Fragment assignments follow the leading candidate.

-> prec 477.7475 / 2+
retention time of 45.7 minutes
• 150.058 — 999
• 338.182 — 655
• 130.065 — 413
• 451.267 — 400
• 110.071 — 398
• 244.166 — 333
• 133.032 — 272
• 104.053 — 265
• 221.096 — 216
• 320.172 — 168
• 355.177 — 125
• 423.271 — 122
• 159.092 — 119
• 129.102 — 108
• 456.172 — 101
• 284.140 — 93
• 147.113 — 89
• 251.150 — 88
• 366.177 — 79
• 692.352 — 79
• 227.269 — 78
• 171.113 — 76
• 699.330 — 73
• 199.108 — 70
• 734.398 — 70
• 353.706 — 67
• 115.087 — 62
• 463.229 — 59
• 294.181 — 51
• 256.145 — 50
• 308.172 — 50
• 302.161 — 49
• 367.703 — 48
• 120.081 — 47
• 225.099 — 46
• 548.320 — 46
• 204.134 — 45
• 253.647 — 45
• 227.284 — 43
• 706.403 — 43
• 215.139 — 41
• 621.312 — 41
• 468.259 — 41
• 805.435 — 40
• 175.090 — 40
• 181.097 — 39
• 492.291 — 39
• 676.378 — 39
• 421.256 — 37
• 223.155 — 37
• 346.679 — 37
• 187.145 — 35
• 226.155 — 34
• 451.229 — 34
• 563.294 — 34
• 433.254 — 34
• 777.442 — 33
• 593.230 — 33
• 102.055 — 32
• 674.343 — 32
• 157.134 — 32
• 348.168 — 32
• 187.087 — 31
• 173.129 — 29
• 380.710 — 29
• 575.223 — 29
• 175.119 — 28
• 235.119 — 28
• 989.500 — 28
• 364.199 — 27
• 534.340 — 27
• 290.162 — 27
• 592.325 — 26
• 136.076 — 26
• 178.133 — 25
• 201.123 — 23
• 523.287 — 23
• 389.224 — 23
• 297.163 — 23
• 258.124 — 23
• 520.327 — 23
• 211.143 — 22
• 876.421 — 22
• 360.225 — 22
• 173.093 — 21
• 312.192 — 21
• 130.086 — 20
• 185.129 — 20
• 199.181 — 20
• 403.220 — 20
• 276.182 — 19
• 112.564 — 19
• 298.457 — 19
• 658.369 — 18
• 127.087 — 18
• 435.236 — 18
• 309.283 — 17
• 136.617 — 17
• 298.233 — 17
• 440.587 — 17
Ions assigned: 104.053 [imm(M)]; 110.071 [imm(H)]; 150.058 [y1]; 159.092 [imm(W)]; 173.129 [a2]; 201.123 [b2]; 211.143 [int LP]; 221.096 [y2]; 223.155 [int HL-CO]; 225.099 [int SH]; 251.150 [int HL]; 256.145 [int PW-CO]; 258.124 [int WA]; 284.140 [int PW]; 320.172 [b3-H2O]; 338.182 [b3]; 355.177 [int PWA]; 367.703 [b6^2+]; 403.220 [b7^2+]; 423.271 [a4]; 433.254 [b4-H2O]; 435.236 [int SHLP]; 451.267 [b4]; 468.259 [int LPWA]; 520.327 [a5]; 548.320 [b5]; 706.403 [a6]; 734.398 [b6]; 777.442 [a7]; 805.435 [b7]
Proposed peptide: LSHLPWAM - confident, 98%
Modifications: none
Theoretical neutral mass: 953.4793 Da
Share of listed intensity explained: 54%
Neutral mass: 953.480 Da
Cleavage: one end was not made by the enzyme
Order not fixed by the main ion series: L1-S2

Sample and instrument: The peptides result from digestion with trypsin. The fragments were produced by HCD.